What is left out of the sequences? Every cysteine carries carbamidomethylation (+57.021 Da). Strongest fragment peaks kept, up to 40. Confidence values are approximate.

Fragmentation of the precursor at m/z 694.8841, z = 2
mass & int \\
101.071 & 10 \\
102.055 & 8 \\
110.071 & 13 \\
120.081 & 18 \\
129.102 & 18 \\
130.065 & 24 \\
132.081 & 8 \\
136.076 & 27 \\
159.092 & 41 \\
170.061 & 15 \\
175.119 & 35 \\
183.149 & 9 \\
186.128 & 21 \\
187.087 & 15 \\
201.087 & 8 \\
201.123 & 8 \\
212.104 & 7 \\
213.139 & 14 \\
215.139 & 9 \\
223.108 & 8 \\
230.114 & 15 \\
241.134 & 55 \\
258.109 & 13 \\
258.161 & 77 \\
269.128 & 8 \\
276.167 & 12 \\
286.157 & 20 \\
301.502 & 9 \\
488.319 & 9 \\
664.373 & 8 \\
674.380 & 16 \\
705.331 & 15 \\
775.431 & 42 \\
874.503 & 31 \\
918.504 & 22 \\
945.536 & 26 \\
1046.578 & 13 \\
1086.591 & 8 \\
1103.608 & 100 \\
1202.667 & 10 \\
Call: WVGTAVTGEVTLR
How sure: secure, 99%
Runners-up: n/a
Mods: none | Precursor error: +5.5 ppm | Bond coverage: 9 of 12 | Organism: Streptomyces peucetius | Neutral mass: 1387.754 Da
Identified fragments:
| m/z | ion |
|---|---|
| 102.055 | immonium E |
| 159.092 | immonium W |
| 175.119 | y1+ |
| 201.123 | internal-VT |
| 212.104 | internal-GTA-H2O |
| 215.139 | internal-TL |
| 230.114 | internal-GTA |
| 258.161 | a2+ |
| 286.157 | b2+ |
| 488.319 | y4+ |
| 674.380 | y6+ |
| 775.431 | y7+ |
| 874.503 | y8+ |
| 945.536 | y9+ |
| 1046.578 | y10+ |
| 1086.591 | y11-NH3+ |
| 1103.608 | y11+ |
| 1202.667 | y12+ |

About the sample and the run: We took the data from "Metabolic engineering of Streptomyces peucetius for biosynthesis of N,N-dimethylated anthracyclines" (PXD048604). The origin of the sample is Streptomyces peucetius subsp. caesius. Digest: trypsin. Mass spectrometer: Q Exactive HF. Fragmentation method: HCD.